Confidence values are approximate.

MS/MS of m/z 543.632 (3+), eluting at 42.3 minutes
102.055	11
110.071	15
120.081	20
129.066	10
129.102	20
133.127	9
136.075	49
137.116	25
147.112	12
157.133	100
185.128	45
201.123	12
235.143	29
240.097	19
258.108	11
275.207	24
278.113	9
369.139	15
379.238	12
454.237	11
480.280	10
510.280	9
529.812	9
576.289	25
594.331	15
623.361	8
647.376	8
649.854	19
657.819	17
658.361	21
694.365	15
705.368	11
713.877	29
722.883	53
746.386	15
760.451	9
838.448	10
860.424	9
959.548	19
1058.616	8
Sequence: ALEQEVAQLEKDKK
Confidence: 0.99
Mods: none; Matched intensity: 57%; Bond coverage: 9 of 13; Taxon: Homo sapiens; Neutral mass: 1627.874 Da
Identified fragments:
102.055	11 = immonium E
110.071	15 = ?
120.081	20 = ?
129.066	10 = ?
129.102	20 = y1-H2O
133.127	9 = ?
136.075	49 = ?
137.116	25 = ?
147.112	12 = y1
157.133	100 = a2
185.128	45 = b2
201.123	12 = ?
235.143	29 = ?
240.097	19 = internal EQ-H2O
258.108	11 = internal EQ
275.207	24 = y2
278.113	9 = ?
369.139	15 = ?
379.238	12 = ?
454.237	11 = ?
480.280	10 = y8^2
510.280	9 = ?
529.812	9 = y9^2
576.289	25 = ?
594.331	15 = y10^2
623.361	8 = ?
647.376	8 = y5
649.854	19 = y11-NH3^2
657.819	17 = ?
658.361	21 = y11^2
694.365	15 = ?
705.368	11 = ?
713.877	29 = y12-H2O^2
722.883	53 = y12^2
746.386	15 = ?
760.451	9 = y6
838.448	10 = ?
860.424	9 = ?
959.548	19 = y8
1058.616	8 = y9

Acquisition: The sample was taken from Homo sapiens. Sample details: extract: whole proteome; method: triplex SILAC (light/medium/heavy), basic reversed-phase fractionation, Q Exactive; silac mix: light lenalidomide 1 uM, medium lenalidomide 10 uM, heavy DMSO; fraction: 13. Digestion: trypsin. The fragments were produced by HCD.